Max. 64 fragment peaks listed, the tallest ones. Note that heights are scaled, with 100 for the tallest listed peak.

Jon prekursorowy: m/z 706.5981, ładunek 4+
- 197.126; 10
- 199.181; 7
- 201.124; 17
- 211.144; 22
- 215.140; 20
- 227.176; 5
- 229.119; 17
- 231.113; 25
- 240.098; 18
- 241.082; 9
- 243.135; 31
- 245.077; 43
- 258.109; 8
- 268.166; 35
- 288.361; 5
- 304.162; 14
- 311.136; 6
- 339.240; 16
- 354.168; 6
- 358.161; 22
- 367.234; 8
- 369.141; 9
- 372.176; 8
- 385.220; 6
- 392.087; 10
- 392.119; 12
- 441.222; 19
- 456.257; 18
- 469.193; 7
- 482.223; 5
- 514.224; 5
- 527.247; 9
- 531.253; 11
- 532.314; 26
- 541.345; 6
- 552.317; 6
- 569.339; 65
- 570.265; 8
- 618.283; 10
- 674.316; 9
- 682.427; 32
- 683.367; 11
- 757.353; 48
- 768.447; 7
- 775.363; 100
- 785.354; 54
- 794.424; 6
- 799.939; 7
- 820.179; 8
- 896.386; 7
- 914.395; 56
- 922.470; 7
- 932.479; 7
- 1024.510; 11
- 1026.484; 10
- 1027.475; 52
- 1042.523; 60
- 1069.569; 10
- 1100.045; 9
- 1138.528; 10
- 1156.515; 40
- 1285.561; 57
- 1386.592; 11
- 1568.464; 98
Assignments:
304.162,y2
354.168,ELE-H2O internal
358.161,ELD internal
372.176,ELE internal
385.220,b3
441.222,y3
456.257,b4
541.345,a5
552.317,b5-NH3
569.339,b5
570.265,y4
682.427,b6
785.354,y6
896.386,y7-H2O
914.395,y7
1027.475,y8
1138.528,y9-H2O
1156.515,y9
1285.561,y10
Top hit: KQQALLEQELDELEELESQEHER
Confidence: 99%
Chemical formula: C118H191N33O47; Monoisotopic mass: 2822.3570 Da; Precursor mass error: +2.2 ppm; Bond coverage: 12 of 22; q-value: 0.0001

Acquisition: Species of origin: Schistosoma mansoni. Sample conditions: material: esophageal fragment; time: adult, 45 days after mouse infection. Proteolysis: trypsin.